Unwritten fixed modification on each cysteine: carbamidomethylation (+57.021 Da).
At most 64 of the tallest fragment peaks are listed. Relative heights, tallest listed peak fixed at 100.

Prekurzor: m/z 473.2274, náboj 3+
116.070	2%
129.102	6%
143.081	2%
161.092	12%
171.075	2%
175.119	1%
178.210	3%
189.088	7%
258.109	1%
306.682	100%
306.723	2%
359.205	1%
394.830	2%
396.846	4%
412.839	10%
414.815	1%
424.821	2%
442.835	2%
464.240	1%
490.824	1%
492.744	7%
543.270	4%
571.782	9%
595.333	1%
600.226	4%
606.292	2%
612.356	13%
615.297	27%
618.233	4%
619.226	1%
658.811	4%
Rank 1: TSSGTGAEDPRPSR (0.99)
Modified residues: none; Molecular formula: C55H92N20O24; Theoretical neutral mass: 1416.6593 Da; Explained intensity: 81%; Neutral mass: 1416.660 Da
Assignments: 306.682: y5^2, 615.297: y12^2, 612.356: y5, 161.092: a2, 571.782: y11^2, 189.088: b2, 492.744: y9^2, 658.811: y13^2, 543.270: y10^2, 171.075: b2-18, 606.292: y12-18^2, 464.240: y8^2, 258.109: b3-18, 595.333: y5-17, 359.205: y3, 175.119: y1

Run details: Sample conditions: run type: standard; material: synthetic tryptic peptide pool. Fragmentation by HCD; spectra measured on Orbitrap Fusion ETD. Sample: chemically synthesised peptides.